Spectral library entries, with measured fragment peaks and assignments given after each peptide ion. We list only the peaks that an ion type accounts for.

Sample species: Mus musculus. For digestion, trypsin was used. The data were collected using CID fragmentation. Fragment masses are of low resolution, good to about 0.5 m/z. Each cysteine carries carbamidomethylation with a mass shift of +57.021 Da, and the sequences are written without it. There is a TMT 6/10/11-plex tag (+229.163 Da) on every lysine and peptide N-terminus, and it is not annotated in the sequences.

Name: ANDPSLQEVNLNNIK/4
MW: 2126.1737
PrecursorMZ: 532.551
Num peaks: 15
376.2 96 y_1
377.2 12 y_1 13C
414.2 34 b_6^2+
472.7 10 y_6^2+
478.3 21 b_7^2+
489.2 14 y_2
490.3 6 y_2 13C
522.3 29 y_7^2+
542.7 31 b_8^2+
586.8 38 y_8^2+
592.3 18 b_9^2+
650.9 100 y_9^2+
714.2 10 b_5
819.9 43 b_13^2+
827.2 8 b_6
Chance of being right: 99%

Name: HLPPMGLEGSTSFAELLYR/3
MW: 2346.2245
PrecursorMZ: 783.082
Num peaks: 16
480.2 28 b_2
488.2 29 b_7^2+
552.8 100 b_8^2+
564.1 30 y_4
581.3 41 b_9^2+
624.6 36 b_10^2+
675.5 49 b_11^2+
693.1 23 y_5
828.0 81 b_14^2+
886.0 52 y_16^2+
892.2 35 b_15^2+
911.5 66 y_7
948.8 70 b_16^2+
998.3 71 y_8
1005.9 93 b_17^2+
1243.3 25 y_11
Chance of being right: 99%

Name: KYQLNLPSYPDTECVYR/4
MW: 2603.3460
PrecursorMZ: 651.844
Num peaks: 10
338.1 3 y_2
511.3 19 y_8-H2O^2+
520.1 47 y_8^2+
587.5 3 b_1
602.0 9 y_9^2+
610.0 20 b_6^2+
636.5 10 y_10-H2O^2+
701.9 20 b_8^2+
783.5 100 b_9^2+
1039.3 14 y_8
Chance of being right: 99%

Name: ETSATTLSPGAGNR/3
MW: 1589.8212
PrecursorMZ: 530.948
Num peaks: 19
286.3 18 y_6^2+
329.8 10 y_7^2+
346.3 4 y_3
458.3 37 b_7-H2O^2+
467.3 34 b_7^2+
474.4 6 y_5
478.3 10 y_10-H2O^2+
501.8 5 b_8-H2O^2+
510.9 100 b_8^2+
525.0 58 precursor-H2O^3+
550.4 3 b_9-H2O^2+
571.4 52 y_6
623.4 6 b_11^2+
658.3 33 y_7
659.3 4 y_7 13C
771.3 3 y_8
820.3 4 b_6
933.4 5 b_7
1020.6 7 b_8
Chance of being right: 99%